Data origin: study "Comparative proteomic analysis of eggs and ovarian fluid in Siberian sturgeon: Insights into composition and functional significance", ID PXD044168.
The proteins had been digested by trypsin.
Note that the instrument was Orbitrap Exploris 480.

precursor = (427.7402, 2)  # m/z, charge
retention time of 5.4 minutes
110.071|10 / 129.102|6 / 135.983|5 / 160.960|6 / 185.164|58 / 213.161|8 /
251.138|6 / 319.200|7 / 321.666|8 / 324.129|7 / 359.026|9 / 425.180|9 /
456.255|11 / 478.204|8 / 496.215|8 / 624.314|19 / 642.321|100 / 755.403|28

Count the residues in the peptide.
Residue count: 8.

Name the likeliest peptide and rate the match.
VIGEHTAK, probability 0.90

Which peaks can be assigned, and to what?
immonium H: 110.07
y1-H2O+: 129.10
a2+: 185.16
b2+: 213.16
y3+: 319.20
y6++: 321.67
int(GEH): 324.13
int(GEHT): 425.18
y4+: 456.26
y6-H2O+: 624.31
y6+: 642.32
y7+: 755.40

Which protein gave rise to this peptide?
Vitellogenin (EOD39_12989, A0A662YPP2, Acipenser ruthenus), residues 1013 to 1020.

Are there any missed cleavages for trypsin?
Zero.

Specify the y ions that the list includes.
y3, y4, y6 and y7.

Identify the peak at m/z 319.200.
m/z 319.200 is labelled y3+, which refers to the last 3 residues (TAK), charge 1+.